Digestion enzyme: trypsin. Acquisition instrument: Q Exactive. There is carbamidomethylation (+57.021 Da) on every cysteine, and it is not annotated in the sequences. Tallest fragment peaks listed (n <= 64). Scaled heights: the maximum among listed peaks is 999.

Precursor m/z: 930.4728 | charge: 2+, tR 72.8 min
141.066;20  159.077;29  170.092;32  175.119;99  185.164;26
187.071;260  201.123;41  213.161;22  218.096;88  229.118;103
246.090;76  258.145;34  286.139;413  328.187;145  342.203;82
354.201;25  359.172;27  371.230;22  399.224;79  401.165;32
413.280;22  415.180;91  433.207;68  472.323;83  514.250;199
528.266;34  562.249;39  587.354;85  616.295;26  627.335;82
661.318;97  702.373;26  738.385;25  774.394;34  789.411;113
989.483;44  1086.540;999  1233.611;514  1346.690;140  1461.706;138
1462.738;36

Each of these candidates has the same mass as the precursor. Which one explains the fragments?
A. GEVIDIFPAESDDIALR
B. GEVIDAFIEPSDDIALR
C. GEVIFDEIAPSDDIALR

A, that is, GEVIDIFPAESDDIALR.

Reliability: 0.99
Identified fragments: 159.077 a2, 175.119 y1, 185.164 VI-CO internal, 187.071 b2, 201.123 EV-CO internal, 213.161 VI internal, 229.118 EV internal, 258.145 a3, 286.139 b3, 328.187 VID internal, 342.203 EVI internal, 371.230 a4, 399.224 b4, 415.180 DDIA internal, 472.323 y4, 514.250 b5, 587.354 y5, 627.335 b6, 702.373 y6, 774.394 b7, 789.411 y7, 989.483 y9, 1086.540 y10, 1233.611 y11, 1346.690 y12, 1461.706 y13